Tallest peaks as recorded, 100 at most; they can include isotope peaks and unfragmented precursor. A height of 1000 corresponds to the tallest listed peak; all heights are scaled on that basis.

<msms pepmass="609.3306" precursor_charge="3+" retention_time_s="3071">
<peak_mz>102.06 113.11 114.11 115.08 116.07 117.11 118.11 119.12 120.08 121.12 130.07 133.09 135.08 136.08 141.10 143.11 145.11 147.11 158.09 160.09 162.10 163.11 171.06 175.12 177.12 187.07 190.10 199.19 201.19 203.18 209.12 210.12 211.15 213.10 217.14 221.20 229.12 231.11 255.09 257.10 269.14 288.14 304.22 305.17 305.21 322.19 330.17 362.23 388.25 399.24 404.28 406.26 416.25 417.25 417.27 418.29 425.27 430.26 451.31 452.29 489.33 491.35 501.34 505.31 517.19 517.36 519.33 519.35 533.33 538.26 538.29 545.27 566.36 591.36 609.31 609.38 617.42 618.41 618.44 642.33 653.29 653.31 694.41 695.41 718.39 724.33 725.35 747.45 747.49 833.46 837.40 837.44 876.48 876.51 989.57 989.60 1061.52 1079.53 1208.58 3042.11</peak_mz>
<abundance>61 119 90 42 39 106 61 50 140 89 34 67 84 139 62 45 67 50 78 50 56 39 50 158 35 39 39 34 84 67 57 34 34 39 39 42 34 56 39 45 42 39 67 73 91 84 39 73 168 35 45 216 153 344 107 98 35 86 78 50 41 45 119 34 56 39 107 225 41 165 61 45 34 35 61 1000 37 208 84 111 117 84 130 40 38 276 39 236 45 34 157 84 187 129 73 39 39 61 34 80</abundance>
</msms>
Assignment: (itraq8)-TIVEELLADSEFR
Estimated confidence: secure, 99%
Other contenders: none in contention
Calculated mass: 1824.9776 Da | Mass error: -4.2 ppm | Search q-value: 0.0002 | Source protein: Deoxynucleotidyltransferase terminal-interacting protein 2 (Dnttip2, Q8R2M2) | Location: 715-727 | Order not fixed by the main ion series: S10-E11
Identified fragments:
y1 +R: 175.12
y2 +F: 322.19
y4 +SE: 538.26
y5 +D: 653.29
y6 +A: 724.33
y7 +L: 837.40
y9 +EL: 1079.53
y10 +E: 1208.58
b1 +(itraq8)-T: 406.26
b2 +I: 519.35
b3 +V: 618.41
b4 +E: 747.45
b5 +E: 876.51
b6 +L: 989.57
y1-NH3: 158.09
y2-NH3: 305.17
y9-H2O: 1061.52
b2-H2O: 501.34
a2: 491.35
imm E: 102.06
tag ion: 305.21
reporter: 113.11
reporter: 114.11
reporter: 117.11
reporter: 118.11
reporter: 119.12

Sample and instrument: The biological material was derived from Mus musculus. Sample conditions: material: cultured fibroblast cells; time: 24 h treatment; medium: DMEM with 10% fetal bovine serum; mixed in run: normal NIH-3T3 and Ras-transformed NIH-3T3 cells treated with vehicle (DMSO), geldanamycin, PU-H71 or pochoxime A. Digestion was done with trypsin. Instrument | TripleTOF 5600.